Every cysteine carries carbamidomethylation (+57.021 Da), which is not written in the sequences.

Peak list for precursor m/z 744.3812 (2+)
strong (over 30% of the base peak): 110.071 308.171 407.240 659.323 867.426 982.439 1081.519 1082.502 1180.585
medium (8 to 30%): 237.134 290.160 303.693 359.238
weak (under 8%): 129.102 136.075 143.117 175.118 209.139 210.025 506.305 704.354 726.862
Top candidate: GIHVVDYTEDALR 99%
Modified residues: none
Calculated mass: 1486.7416 Da
Share of listed intensity explained: 90%
From protein: Histidinol dehydrogenase (hisD, A0A9R0U7M6)
Location: 398-410
Protein's organism: Amycolatopsis mediterranei
Residues whose order the peaks leave open: G1-I2, T8-D10, A11-L12
Interpreted peaks: imm. H 110.07; imm. Y 136.08; a_2 143.12; y_1 175.12; internal HV-CO 209.14; internal HV 237.13; b_3-H2O 290.16; b_3 308.17; y_3 359.24; b_4 407.24; b_5 506.31; y_11^2+ 659.32; y_6 704.35; y_7 867.43; y_8 982.44; y_9 1081.52; y_10 1180.59

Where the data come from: The biological material was derived from Amycolatopsis mediterranei S699. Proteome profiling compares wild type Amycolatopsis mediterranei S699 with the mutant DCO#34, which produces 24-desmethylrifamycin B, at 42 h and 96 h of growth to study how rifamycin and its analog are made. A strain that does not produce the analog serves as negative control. The sample: material: cells. Digest: trypsin. The instrument used was Q Exactive.